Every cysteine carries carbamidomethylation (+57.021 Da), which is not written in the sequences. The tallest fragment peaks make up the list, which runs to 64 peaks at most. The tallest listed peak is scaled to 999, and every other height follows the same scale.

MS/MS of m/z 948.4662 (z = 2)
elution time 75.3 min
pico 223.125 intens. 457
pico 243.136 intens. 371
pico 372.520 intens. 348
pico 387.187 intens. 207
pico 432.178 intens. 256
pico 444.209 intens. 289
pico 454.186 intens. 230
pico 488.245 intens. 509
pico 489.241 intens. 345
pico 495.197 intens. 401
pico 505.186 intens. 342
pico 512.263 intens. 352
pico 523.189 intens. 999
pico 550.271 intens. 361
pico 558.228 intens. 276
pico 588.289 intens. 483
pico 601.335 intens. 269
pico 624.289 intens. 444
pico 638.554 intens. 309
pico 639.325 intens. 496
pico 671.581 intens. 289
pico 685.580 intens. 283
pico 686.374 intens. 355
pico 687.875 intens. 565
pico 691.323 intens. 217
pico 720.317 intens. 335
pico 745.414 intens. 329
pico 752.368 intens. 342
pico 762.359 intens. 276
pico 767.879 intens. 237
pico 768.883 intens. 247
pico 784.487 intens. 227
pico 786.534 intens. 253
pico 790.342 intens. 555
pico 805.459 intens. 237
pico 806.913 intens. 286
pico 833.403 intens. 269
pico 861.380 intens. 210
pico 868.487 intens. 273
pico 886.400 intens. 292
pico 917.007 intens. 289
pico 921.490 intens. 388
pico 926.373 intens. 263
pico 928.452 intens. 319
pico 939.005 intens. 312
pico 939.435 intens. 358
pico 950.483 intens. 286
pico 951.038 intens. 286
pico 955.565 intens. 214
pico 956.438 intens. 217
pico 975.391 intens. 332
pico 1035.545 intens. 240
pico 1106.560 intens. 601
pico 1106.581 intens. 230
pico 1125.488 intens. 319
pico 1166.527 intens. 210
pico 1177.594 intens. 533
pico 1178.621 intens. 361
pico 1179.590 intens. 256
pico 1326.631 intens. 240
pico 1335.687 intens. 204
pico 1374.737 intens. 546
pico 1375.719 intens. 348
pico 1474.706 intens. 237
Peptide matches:
* FGASCPVAALSSFLTPDR, tentative
Ion assignments: 488.245 = y4+; 601.335 = y5+; 1035.545 = y9+; 1106.581 = y10+; 523.189 = b5+; 790.342 = b8+; 861.380 = b9+; 505.186 = b5-H2O+; 495.197 = a5+; 762.359 = a8+

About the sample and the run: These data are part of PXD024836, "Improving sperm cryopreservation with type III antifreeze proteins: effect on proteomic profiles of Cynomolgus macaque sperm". Experimental condition: organism: Macaca fascicularis; material: sperm. Digestion of the proteins employed trypsin. The spectra were recorded on timsTOF Pro.